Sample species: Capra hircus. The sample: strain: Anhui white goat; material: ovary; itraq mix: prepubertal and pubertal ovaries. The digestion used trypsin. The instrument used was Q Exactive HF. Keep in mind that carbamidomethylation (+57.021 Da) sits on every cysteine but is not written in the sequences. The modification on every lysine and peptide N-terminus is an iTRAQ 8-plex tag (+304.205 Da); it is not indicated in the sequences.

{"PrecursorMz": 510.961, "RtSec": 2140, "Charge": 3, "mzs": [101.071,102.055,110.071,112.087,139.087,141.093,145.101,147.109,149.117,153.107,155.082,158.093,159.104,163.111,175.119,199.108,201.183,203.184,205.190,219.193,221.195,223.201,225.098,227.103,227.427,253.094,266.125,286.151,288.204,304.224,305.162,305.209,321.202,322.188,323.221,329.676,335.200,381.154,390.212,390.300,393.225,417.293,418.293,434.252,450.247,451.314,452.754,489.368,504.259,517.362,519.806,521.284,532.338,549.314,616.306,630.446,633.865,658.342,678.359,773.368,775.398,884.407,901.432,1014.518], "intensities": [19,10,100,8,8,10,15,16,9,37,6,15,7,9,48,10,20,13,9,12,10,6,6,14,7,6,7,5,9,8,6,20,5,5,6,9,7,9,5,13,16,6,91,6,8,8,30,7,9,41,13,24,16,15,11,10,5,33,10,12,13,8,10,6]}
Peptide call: LVLQDHQAFR
Confidence: 99%
PTMs: only the fixed ones; Formula: C62[13C]7H111N20[15N]O18; Intensity explained: 55%; Backbone bonds with an ion: 9 of 9; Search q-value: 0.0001; Precursor neutral mass: 1529.861 Da
Marked peaks: 175.119 y1 +R; 322.188 y2 +F; 393.225 y3 +A; 521.284 y4 +Q; 658.342 y5 +H; 329.676 y5++; 773.368 y6 +D; 901.432 y7 +Q; 1014.518 y8 +L; 418.293 b1 +L; 517.362 b2 +V; 630.446 b3 +L; 158.093 y1-NH3; 305.162 y2-NH3; 504.259 y4-NH3; 884.407 y7-NH3; 390.300 a1; 489.368 a2; 225.098 DH-CO internal; 253.094 DH internal; 266.125 HQ internal; 381.154 QDH internal; 101.071 Q immonium; 110.071 H immonium; 112.087 R-NH3 immonium